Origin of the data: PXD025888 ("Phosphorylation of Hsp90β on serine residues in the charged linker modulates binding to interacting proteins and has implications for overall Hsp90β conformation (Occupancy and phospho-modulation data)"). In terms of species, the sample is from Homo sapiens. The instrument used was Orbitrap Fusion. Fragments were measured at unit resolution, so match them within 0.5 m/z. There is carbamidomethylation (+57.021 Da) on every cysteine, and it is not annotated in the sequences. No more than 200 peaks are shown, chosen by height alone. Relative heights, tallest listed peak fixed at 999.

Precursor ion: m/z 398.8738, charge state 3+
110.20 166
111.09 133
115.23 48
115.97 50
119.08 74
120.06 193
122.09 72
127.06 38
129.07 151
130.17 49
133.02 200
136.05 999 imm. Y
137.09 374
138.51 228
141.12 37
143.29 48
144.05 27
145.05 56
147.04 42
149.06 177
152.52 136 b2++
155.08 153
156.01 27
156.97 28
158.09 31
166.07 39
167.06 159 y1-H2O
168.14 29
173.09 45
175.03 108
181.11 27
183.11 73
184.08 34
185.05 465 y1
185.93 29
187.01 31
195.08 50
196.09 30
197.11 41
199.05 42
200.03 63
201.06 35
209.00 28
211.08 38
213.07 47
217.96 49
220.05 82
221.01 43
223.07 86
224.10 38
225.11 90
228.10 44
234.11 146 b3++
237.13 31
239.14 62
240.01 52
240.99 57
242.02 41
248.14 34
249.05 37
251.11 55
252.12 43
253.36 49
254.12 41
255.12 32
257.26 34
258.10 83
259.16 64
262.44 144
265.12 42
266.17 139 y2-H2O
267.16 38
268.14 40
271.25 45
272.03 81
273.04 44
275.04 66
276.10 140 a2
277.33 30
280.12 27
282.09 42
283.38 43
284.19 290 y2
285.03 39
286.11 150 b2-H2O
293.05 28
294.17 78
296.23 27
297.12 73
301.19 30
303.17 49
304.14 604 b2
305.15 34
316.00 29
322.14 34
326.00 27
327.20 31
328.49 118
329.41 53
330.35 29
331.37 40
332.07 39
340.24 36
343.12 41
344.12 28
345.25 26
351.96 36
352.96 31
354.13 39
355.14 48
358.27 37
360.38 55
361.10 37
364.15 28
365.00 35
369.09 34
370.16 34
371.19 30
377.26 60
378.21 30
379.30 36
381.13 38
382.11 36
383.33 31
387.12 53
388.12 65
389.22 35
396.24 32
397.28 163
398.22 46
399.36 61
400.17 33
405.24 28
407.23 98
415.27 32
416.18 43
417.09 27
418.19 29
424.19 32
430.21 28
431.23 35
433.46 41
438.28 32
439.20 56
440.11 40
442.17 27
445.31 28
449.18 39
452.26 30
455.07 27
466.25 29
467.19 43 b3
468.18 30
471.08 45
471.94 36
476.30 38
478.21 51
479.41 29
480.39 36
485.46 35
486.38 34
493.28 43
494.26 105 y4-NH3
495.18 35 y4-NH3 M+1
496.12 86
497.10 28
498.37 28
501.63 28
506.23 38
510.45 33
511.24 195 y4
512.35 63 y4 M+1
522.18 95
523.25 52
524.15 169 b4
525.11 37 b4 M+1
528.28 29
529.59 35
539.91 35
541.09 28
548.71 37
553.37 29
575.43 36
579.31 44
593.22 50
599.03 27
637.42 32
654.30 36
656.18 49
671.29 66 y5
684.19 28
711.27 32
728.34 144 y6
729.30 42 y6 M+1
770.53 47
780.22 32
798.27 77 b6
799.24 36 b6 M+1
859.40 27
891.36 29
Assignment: R[+10.0083]HYGCNIVR[+10.0083]
Estimated probability: 99%
Alternatives: -
Modifications: a heavy SILAC label on R1 and a heavy SILAC label on R9
Calculated monoisotopic mass: 1193.5991 Da
Explained intensity: 32%
Taxon: Homo sapiens
Precursor neutral mass: 1193.600 Da